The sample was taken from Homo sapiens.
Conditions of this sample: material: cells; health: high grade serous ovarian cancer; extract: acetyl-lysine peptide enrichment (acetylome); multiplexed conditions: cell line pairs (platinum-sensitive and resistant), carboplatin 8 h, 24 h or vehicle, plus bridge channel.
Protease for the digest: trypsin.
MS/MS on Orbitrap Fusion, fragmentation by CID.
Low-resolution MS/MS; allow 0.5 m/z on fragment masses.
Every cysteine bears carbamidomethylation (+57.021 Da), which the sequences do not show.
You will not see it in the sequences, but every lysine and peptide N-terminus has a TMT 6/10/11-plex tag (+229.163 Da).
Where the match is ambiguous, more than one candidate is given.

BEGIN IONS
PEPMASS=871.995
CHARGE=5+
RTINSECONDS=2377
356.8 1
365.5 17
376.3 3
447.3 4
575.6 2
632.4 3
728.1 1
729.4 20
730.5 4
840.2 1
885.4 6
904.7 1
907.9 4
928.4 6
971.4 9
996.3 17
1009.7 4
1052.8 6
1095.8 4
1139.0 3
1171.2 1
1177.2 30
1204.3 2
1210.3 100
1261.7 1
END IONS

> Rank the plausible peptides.
EDDEDKDEDEEDEEDKEEDEEEDVPGQAK (0.99)

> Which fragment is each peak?
y1 = 376.3, y2 = 447.3, y4 = 632.4, y5 = 729.4, y5++ = 365.5, b16+++ = 885.4, b17+++ = 928.4, b18+++ = 971.4, b19+++ = 1009.7, b20+++ = 1052.8, b23+++ = 1177.2, b24+++ = 1210.3, y5 isotope = 730.5

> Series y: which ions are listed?
y1, y2, y4 and y5.